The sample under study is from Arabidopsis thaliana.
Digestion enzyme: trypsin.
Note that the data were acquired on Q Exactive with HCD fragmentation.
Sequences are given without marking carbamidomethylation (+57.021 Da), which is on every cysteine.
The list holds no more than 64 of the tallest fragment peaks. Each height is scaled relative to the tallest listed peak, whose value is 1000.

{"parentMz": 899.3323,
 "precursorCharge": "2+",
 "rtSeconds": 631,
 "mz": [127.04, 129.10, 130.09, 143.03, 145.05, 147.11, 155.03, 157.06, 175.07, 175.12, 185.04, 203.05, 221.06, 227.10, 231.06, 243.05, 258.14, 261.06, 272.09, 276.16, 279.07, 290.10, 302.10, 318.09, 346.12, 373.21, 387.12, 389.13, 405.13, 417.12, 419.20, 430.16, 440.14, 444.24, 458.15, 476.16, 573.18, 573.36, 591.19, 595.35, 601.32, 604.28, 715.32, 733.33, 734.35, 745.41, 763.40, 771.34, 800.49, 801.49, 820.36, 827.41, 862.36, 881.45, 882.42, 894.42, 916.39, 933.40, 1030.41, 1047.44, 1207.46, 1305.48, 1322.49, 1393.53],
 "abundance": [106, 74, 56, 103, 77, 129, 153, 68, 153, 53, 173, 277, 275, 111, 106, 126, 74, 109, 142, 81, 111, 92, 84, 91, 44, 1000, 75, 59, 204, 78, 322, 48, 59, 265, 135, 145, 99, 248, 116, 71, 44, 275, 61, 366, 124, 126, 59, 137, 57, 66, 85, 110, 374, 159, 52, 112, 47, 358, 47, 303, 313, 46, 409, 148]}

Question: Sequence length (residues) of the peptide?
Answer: The peptide has 16 residues.

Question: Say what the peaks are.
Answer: 147.11 is y1; 276.16 is y2; 373.21 is y3; 444.24 is y4; 604.28 is y5; 862.36 is y7; 933.40 is y8; 1047.44 is y9; 1207.46 is y10; 1322.49 is y11; 1393.53 is y12; 175.07 is b2; 290.10 is b3; 405.13 is b4; 476.16 is b5; 591.19 is b6; 129.10 is y1-H2O; 130.09 is y1-NH3; 258.14 is y2-H2O; 1030.41 is y9-NH3; 1305.48 is y11-NH3; 157.06 is b2-H2O; 272.09 is b3-H2O; 387.12 is b4-H2O; 458.15 is b5-H2O; 573.18 is b6-H2O; 227.10 is int PE; 231.06 is int DD; 302.10 is int DDA; 318.09 is int SDD; 346.12 is int CNA; 389.13 is int SDDA; 417.12 is int DDAD

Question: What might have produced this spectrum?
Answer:
1) SSDDADCNAEECAPEK (confident)